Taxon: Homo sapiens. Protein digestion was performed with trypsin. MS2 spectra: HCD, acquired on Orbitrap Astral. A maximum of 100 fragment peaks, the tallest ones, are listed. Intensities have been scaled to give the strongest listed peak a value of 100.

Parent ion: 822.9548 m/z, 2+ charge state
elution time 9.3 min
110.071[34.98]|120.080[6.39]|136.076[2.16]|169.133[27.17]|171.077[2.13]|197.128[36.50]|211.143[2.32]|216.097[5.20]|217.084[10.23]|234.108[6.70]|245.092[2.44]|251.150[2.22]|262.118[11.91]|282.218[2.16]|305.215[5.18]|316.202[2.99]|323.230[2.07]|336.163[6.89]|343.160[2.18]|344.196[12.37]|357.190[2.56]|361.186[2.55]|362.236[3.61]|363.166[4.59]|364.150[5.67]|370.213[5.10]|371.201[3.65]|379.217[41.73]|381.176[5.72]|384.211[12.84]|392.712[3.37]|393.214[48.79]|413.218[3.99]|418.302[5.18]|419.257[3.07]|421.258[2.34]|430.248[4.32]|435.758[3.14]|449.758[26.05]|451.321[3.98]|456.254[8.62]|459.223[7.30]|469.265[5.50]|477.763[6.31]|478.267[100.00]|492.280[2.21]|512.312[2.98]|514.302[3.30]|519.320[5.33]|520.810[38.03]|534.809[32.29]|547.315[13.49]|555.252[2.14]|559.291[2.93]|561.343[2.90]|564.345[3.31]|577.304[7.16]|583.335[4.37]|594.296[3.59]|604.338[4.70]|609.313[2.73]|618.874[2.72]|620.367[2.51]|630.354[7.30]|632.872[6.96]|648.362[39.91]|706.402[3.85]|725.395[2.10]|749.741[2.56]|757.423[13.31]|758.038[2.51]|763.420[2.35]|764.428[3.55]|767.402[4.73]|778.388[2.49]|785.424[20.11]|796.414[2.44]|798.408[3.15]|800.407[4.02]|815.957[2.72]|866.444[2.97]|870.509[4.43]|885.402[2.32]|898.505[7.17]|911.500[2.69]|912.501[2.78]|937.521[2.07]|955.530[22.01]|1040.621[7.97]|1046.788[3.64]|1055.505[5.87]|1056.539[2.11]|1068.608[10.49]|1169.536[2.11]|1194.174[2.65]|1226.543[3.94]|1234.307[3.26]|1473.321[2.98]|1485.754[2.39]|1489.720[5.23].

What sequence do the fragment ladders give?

The uncharged mass of the precursor at m/z 822.9548 (2+) is 1643.895 Da.

b ladder as read from the N-terminus, with a proton (1.007) as the base:
b1 362.236: +361.229 = G with the terminal +304.21
b2 419.257: +57.021 = G
b3 547.315: +128.058 = Q
b4 648.362: +101.047 = T
b5 785.424: +137.062 = H
b6 898.505: +113.081 = L/I
b7 955.530: +57.025 = G
b8 1068.608: +113.078 = L/I
Gap between the last b ion and the whole peptide (MH+, less water): 558.28 = an unread stretch

Sequence with mass gaps: [TMTpro]-GGQTHLGL<558.28>. L = Leu or Ile.

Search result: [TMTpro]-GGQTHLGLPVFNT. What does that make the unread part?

PVFNT weighs 558.280, for the gap of 558.28.
Total: 1643.896 Da calculated, 1643.895 Da from the precursor.

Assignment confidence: secure
Marked peaks:
478.267	b7^2+
648.362	b4
197.128	int PV
110.071	imm(H)
534.809	b8^2+
169.133	int PV-CO
449.758	b6^2+
955.530	b7
785.424	b5
547.315	b3
757.423	a5
344.196	int PVF
262.118	int FN
1068.608	b8
217.084	y2-NH3
1040.621	a8
630.354	b4-H2O
898.505	b6
632.872	b10^2+
234.108	y2
120.080	imm(F)
381.176	y3
364.150	y3-NH3
469.265	b7-H2O^2+
519.320	a3
216.097	y2-H2O
305.215	whole tag
363.166	y3-H2O
870.509	a6
583.335	b9^2+
706.402	b11^2+
362.236	b1
419.257	b2
559.291	y5-H2O
361.186	int VFN
620.367	a4
763.420	b12^2+
421.258	int HLGL
211.143	int LP
251.150	int HL
937.521	b7-H2O